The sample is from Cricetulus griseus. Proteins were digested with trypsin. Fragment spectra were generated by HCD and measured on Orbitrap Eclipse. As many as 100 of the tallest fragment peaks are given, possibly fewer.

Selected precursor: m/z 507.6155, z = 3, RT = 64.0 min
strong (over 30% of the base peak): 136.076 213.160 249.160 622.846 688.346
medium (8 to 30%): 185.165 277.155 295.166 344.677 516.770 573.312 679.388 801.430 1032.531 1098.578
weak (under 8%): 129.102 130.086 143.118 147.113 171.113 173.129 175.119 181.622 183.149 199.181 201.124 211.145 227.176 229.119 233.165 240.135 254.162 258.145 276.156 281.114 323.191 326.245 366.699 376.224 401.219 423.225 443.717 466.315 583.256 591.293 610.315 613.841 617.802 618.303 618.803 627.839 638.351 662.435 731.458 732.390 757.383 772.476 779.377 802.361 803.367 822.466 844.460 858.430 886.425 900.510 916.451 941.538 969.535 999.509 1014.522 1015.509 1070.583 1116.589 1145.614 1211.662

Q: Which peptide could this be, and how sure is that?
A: YIVLPRPVC[+57.0215]FEK
Confidence: almost certain, 99%

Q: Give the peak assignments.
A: 622.85 y10 2+; 249.16 a2; 136.08 imm. Y; 213.16 int. IV; 516.77 y8 2+; 185.17 int. IV-CO; 573.31 y9 2+; 679.39 y11 2+; 1032.53 y8; 277.16 b2; 147.11 y1; 129.10 y1-H2O; 130.09 y1-NH3; 258.15 y2-H2O; 326.25 int. IVL; 779.38 y6; 376.22 b3; 183.15 int. LP-CO; 276.16 y2; 1015.51 y8-NH3; 423.23 y3; 583.26 y4; 1014.52 y8-H2O; 211.15 int. LP; 1145.61 y9; 757.38 int. PRPVC[+57.0215]F; 466.32 int. VLPR; 610.32 int. PRPVC[+57.0215]; 254.16 int. PR; 613.84 y10-H2O 2+

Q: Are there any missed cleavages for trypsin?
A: Zero.

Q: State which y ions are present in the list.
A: y1, y2, y3, y4, y6, y8, y9, y10 and y11.

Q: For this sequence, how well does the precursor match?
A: That is an error of +1.7 ppm, since the calculated m/z is 507.6146.